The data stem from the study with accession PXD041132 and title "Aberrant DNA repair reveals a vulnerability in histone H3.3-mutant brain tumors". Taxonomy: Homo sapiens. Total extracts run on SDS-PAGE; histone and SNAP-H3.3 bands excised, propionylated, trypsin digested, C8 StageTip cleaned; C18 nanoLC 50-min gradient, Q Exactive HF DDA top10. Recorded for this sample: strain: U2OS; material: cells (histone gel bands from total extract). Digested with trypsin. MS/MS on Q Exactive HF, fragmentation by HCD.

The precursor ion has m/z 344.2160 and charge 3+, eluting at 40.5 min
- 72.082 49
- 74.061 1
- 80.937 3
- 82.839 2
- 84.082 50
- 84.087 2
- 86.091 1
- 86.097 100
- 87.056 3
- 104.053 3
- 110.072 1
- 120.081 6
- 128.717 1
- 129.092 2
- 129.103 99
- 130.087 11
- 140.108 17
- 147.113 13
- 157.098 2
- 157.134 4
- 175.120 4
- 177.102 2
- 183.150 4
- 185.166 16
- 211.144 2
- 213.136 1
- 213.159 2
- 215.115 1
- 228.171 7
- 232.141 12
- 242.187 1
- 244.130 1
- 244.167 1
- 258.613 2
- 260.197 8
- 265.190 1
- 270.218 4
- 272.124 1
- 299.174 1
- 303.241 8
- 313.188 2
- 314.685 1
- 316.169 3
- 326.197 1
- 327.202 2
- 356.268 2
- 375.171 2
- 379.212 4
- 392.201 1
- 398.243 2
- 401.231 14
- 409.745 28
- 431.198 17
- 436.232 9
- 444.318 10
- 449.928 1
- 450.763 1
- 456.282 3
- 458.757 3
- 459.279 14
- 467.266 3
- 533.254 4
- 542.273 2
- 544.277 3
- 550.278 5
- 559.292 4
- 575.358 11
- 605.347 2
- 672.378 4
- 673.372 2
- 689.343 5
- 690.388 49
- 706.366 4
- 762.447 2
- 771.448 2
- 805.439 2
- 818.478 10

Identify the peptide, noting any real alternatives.
#1 LVKDMK[Propionyl]IK	probable

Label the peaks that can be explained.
[(72.08, "V immonium"), (74.06, "y1++"), (84.08, "K-NH3 immonium"), (86.10, "L/I immonium"), (104.05, "M immonium"), (129.10, "y1-H2O"), (130.09, "y1-NH3"), (147.11, "y1"), (185.17, "a2"), (213.16, "b2"), (228.17, "internal VK"), (242.19, "y2-H2O"), (244.13, "internal KD"), (260.20, "y2"), (316.17, "internal MK[Propionyl]"), (375.17, "internal KDM"), (401.23, "y6-NH3++"), (409.75, "y6++"), (431.20, "internal DMK[Propionyl]"), (444.32, "y3"), (450.76, "y7-NH3++"), (456.28, "b4"), (459.28, "y7++"), (559.29, "internal KDMK[Propionyl]"), (575.36, "y4"), (672.38, "y5-H2O"), (690.39, "y5"), (771.45, "b6"), (818.48, "y6")]

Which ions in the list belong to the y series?
y1, y2, y3, y4, y5, y6 and y7.

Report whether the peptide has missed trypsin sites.
Cleavage did not occur after K3; the total is 1.